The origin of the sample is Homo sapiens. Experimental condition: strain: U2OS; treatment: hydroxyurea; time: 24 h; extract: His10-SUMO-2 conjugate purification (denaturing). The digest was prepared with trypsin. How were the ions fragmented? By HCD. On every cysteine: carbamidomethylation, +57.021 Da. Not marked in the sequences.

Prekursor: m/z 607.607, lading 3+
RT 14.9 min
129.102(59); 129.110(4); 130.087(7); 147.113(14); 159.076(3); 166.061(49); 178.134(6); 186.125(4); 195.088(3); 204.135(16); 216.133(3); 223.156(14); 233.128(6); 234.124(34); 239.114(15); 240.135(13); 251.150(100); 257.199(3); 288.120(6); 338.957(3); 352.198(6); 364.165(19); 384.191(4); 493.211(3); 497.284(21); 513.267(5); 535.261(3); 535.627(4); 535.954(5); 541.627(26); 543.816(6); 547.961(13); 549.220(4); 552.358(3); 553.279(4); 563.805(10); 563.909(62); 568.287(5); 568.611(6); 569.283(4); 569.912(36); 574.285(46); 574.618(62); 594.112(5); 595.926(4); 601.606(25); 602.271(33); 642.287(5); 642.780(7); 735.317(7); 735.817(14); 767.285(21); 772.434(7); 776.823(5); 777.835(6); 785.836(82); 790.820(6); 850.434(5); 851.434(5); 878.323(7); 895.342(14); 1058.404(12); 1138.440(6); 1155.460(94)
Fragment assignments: y1-H2O 129.102, y1-NH3 130.087, y1 147.113, internal TG 159.076, y2-H2O 186.125, y2 204.135, a2 223.156, internal HT 239.114, b2 251.150, internal TGE 288.120, b3 352.198, y3 364.165, y4 493.211, y14+++ 569.912, precursor-H2O+++ 601.606, y10++ 642.287, y12++ 735.317, y6 767.285, y13-H2O++ 776.823, y13++ 785.836, y7-NH3 878.323, y7 895.342, y8 1058.404, y9-NH3 1138.440, y9 1155.460
First choice: IHTGEKPYQCNECGK
Probability correct: 80%
Other candidates: LHTGEKPYQCNECGK, 15%
The sequence fits with Ile and with Leu.
Observed mass: 1819.799 Da